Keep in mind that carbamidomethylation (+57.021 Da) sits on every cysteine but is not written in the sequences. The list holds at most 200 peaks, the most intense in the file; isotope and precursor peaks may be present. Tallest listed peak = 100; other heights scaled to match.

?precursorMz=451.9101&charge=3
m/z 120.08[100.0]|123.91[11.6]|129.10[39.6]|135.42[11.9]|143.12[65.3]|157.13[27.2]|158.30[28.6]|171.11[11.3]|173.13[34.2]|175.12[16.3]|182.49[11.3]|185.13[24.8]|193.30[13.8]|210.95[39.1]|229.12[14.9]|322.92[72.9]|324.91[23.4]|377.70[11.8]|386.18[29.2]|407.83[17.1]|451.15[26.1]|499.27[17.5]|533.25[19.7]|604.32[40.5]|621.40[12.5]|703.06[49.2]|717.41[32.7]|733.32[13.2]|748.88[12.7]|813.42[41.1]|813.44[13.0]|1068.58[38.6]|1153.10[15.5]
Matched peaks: 173.13 y3^2 +VVK, 621.40 y5 +YI, 386.18 b4, 533.25 b5 +F, 604.32 b11^2, 129.10 y1-H2O, 120.08 imm. F
Suggested sequence: RDGGFAEYIVVK
Est. probability: 0.90
Error: -0.3 ppm
Bond coverage: 5 of 11
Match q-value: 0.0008
Source protein: Galactitol 1-phosphate 5-dehydrogenase (gatD, P0A9S4)
Observed mass: 1352.708 Da
Order not shown by the fragments: R1-G4, A6-E7, Y8-I9

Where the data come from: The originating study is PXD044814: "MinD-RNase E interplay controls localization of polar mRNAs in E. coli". Sample species: Escherichia coli. The sample: strain: chi1488 (minicell-producing); material: minicells (cell poles); extract: anti-GFP pull-down of MS2-GFP-bound RNA, on-bead tryptic digest. Protease: trypsin. Acquisition was done on Q Exactive Plus. The software merged each recognised isotope cluster into one peak at charge 1.